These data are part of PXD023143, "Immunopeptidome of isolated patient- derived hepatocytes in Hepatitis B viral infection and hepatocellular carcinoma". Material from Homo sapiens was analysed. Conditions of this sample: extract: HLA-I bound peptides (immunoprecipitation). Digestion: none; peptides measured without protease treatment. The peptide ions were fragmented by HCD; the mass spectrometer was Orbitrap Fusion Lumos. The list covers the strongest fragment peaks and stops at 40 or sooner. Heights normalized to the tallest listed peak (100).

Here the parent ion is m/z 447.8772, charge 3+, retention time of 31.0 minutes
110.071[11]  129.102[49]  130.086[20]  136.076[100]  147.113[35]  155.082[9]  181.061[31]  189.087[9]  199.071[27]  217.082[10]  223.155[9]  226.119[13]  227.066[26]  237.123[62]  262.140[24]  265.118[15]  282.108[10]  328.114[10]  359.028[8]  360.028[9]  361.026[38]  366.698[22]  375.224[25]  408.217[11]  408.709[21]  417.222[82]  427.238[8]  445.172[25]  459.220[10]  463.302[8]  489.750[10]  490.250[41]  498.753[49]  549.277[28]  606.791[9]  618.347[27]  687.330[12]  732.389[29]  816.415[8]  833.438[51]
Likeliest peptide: EDTYTNKDLDK
Confidence: 99%
Also possible: none in contention
Monoisotopic mass: 1340.6096 Da
Intensity explained: 77%
Bond coverage: 10 of 10
From protein: Hydroxymethylglutaryl-CoA synthase, mitochondrial (HMGCS2, P54868)
Residues: 344-354
Organism: Homo sapiens
Observed mass: 1340.610 Da
Assigned peaks: 129.102 [y1-H2O], 130.086 [y1-NH3], 136.076 [imm. Y], 147.113 [y1], 217.082 [a2], 227.066 [b2-H2O], 237.123 [int. TY-CO], 262.140 [y2], 265.118 [int. TY], 328.114 [b3-H2O], 366.698 [y6²⁺], 375.224 [y3], 408.217 [y7-H2O²⁺], 408.709 [y7-NH3²⁺], 417.222 [y7²⁺], 459.220 [int. TNKD], 489.750 [y8-H2O²⁺], 490.250 [y4], 498.753 [y8²⁺], 549.277 [y9²⁺], 606.791 [y10²⁺], 618.347 [y5], 732.389 [y6], 816.415 [y7-NH3], 833.438 [y7]